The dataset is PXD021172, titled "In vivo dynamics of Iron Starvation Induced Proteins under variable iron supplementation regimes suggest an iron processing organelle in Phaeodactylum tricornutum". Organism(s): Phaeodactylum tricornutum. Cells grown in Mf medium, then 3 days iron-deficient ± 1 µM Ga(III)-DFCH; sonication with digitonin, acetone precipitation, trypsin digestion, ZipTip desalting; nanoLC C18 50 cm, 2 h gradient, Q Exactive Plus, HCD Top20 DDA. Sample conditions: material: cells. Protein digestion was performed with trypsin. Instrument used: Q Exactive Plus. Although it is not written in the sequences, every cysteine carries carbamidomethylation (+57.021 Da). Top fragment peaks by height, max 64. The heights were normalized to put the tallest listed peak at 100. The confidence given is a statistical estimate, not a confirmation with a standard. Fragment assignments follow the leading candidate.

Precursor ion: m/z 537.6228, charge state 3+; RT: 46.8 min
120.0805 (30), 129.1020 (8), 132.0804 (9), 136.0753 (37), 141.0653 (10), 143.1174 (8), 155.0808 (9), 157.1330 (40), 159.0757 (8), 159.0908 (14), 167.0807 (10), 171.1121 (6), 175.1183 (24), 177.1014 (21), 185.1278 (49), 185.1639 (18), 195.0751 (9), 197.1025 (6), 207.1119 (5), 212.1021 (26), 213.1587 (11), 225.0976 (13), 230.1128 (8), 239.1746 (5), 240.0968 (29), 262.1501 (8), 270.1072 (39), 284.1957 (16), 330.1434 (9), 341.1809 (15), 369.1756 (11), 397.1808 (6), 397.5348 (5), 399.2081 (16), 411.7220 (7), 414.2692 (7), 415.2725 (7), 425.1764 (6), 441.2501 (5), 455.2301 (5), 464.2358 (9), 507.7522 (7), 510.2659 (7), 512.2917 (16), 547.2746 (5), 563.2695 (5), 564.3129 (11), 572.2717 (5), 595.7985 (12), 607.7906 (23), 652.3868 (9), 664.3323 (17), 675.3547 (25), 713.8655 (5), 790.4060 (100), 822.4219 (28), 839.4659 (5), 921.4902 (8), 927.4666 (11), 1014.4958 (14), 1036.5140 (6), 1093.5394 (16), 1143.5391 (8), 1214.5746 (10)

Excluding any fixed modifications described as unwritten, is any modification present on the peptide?
No.

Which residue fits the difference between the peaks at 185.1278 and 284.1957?
They sit 99.0679 apart, and that matches valine (V) (residue mass 99.0684).

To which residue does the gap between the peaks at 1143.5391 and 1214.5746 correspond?
With a residue mass of 71.0371, alanine (A) matches the gap of 71.0355.

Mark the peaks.
175.1183 y1 +R | 564.3129 y4 +LFE | 790.4060 y6 +PE | 927.4666 y7 +H | 464.2358 y7++ | 1014.4958 y8 +S | 507.7522 y8++ | 1143.5391 y9 +E | 572.2717 y9++ | 1214.5746 y10 +A | 607.7906 y10++ | 664.3323 y11++ +L | 713.8655 y12++ +V | 185.1278 b2 +LA | 284.1957 b3 +V | 455.2301 y7-H2O++ | 563.2695 y9-H2O++ | 157.1330 a2 | 143.1174 internal AV-CO | 171.1121 internal AV | 185.1639 internal VL-CO | 197.1025 internal SH-CO | 213.1587 internal VL | 225.0976 internal SH | 425.1764 internal AESH | 120.0805 Imm-F

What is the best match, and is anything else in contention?
LAVLAESHPELFER [0.99]

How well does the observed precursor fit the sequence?
That is an error of +0.1 ppm, since the calculated m/z is 537.6227.

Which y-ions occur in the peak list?
y1, y4, y6, y7, y8, y9, y10, y11 and y12.

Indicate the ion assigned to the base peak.
Ion: y6. m/z: 790.4060. Corresponds to the last 6 residues (PELFER), charge 1+.

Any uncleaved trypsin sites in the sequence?
No.